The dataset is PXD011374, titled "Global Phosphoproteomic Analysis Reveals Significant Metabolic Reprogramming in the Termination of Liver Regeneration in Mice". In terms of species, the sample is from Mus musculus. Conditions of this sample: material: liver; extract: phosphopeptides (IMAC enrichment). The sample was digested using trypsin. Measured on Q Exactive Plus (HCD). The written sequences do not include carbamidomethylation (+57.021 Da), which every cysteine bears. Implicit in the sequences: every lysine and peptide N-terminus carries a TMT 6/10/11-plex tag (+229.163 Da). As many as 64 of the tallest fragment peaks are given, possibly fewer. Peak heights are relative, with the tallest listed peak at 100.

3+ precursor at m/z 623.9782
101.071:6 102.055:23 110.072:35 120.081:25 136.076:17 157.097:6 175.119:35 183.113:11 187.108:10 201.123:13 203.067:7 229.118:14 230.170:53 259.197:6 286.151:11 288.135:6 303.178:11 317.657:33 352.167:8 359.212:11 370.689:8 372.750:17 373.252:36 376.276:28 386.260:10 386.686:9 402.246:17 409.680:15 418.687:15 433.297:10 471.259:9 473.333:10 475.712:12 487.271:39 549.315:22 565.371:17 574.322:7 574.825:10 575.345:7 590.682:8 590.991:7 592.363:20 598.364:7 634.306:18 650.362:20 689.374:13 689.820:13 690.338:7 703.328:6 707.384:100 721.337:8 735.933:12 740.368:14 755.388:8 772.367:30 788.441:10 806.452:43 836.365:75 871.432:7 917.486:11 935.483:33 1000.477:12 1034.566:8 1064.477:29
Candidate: EQM(ox)SDVEVGTFVQR - 0.99
Modifications: oxidation on M3; Molecular formula: C76[13C]4H129N20[15N]O28S; Precursor mass error: -0.7 ppm; Intensity explained: 59%; Bond coverage: 12 of 13; Protein: Enoyl-CoA hydratase domain-containing protein 2, mitochondrial (Echdc2, Q3TLP5); Location: 104-117; Species: Mus musculus; Residues the ladder does not order: V6-E7
What each peak is: 175.119 -> y1 +R | 303.178 -> y2 +Q | 402.246 -> y3 +V | 549.315 -> y4 +F | 650.362 -> y5 +T | 707.384 -> y6 +G | 806.452 -> y7 +V | 1034.566 -> y9 +VE | 359.212 -> b1 +E | 487.271 -> b2 +Q | 634.306 -> b3 +M(ox) | 721.337 -> b4 +S | 836.365 -> b5 +D | 1064.477 -> b7 +VE | 286.151 -> y2-17 | 689.374 -> y6-18 | 788.441 -> y7-18 | 917.486 -> y8-18 | 703.328 -> b4-18 | 772.367 -> b5-64 | 871.432 -> b6-64 | 1000.477 -> b7-64 | 157.097 -> internal VG | 201.123 -> internal VE-28 | 203.067 -> internal SD | 229.118 -> internal VE | 101.071 -> immonium Q | 102.055 -> immonium E | 120.081 -> immonium F | 230.170 -> tag ion